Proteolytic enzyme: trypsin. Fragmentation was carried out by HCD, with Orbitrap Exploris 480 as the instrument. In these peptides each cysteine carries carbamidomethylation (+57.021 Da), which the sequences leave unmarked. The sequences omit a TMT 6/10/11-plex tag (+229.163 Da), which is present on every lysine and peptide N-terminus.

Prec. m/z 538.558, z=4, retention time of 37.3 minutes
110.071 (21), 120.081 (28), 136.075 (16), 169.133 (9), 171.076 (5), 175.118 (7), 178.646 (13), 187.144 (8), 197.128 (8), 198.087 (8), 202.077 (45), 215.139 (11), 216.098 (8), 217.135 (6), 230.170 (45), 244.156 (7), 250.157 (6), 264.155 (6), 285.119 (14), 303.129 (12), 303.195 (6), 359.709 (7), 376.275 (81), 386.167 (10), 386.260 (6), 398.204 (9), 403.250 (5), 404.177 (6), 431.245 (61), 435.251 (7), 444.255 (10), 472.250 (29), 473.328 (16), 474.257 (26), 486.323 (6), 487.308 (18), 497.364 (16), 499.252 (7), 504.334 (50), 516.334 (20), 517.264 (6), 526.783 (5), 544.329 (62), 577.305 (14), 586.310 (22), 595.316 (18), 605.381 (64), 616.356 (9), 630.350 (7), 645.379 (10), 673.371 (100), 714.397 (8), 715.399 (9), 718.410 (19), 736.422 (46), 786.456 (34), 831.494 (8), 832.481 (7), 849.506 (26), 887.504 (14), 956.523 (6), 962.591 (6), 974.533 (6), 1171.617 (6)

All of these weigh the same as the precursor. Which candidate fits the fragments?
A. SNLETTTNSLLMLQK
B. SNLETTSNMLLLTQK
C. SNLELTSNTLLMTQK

Candidate C.

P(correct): 99%
Fragment matches: 187.144 [internal LT-CO], 197.128 [internal LT-H2O], 198.087 [internal NT-H2O], 215.139 [internal LT], 216.098 [internal NT], 230.170 [intact tag], 244.156 [y2-NH3²⁺], 285.119 [internal TSN-H2O], 303.129 [internal TSN], 303.195 [y3²⁺], 359.709 [y4-H2O²⁺], 376.275 [y1], 403.250 [a2], 404.177 [internal TSNT], 431.245 [b2], 486.323 [y2-H2O], 487.308 [y2-NH3], 504.334 [y2], 516.334 [a3], 544.329 [b3], 605.381 [y3], 645.379 [a4], 673.371 [b4], 718.410 [y4-H2O], 736.422 [y4], 786.456 [b5], 831.494 [y5-H2O], 832.481 [y5-NH3], 849.506 [y5], 887.504 [b6], 956.523 [b7-H2O], 962.591 [y6], 974.533 [b7], 1171.617 [b9-H2O]